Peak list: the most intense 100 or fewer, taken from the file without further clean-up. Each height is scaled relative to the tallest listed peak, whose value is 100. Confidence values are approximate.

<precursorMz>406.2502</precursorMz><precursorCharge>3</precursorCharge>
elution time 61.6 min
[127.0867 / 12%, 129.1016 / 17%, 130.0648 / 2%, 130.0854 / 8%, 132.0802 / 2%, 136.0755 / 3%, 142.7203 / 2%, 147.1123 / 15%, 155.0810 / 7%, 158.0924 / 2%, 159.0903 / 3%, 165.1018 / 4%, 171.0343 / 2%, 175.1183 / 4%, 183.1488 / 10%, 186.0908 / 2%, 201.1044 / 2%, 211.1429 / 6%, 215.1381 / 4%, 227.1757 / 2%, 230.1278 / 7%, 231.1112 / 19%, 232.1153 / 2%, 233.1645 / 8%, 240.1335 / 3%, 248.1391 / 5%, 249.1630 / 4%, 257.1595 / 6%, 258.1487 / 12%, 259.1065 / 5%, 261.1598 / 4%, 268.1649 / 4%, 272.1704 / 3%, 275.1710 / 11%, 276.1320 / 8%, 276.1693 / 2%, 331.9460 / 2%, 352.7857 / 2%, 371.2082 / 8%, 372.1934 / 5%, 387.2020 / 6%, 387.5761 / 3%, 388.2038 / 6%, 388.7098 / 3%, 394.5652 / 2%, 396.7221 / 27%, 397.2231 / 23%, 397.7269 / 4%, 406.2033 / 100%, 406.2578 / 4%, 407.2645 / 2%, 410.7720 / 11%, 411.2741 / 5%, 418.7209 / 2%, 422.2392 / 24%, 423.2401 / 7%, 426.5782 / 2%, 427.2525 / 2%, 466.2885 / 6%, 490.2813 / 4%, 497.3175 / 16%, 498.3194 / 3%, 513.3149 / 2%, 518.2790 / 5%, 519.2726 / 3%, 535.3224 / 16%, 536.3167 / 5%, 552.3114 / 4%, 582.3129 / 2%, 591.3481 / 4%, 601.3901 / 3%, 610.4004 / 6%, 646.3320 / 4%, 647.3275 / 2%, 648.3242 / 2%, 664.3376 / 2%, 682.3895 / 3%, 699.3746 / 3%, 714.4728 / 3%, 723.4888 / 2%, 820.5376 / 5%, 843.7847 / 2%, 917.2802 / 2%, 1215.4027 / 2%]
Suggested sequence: GPLEPILPKPR - 99%
PTMs: none; Chemical formula: C57H97N15O14; Monoisotopic mass: 1215.7339 Da; Precursor error: -4.2 ppm; Intensity explained: 16%; Backbone bonds with an ion: 8 of 10; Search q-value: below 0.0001; Neutral mass: 1215.729 Da; Residues the ladder does not order: G1-P2, P8-K9
Explained peaks: 497.32: y4 | 127.09: a2 | 410.77: y7²⁺ | 155.08: b2 | 466.29: y8-H2O²⁺ | 610.40: y5 | 820.54: y7 | 411.27: y7²⁺ M+1 | 175.12: y1 | 249.16: y4²⁺ | 268.16: b3 | 272.17: y2 | 498.32: y4 M+1 | 158.09: y1-NH3 | 723.49: y6

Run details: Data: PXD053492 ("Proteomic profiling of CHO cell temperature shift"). organism=Cricetulus griseus. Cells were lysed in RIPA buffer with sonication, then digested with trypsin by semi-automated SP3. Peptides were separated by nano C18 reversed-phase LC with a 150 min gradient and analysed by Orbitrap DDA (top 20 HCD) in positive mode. Sample conditions: strain: CHO-K1 (monoclonal antibody producing); material: cells; medium: SFM-II; treatment: temperature shift to 31 °C. The protease used was trypsin. Fragmentation: HCD; instrument: Orbitrap Eclipse.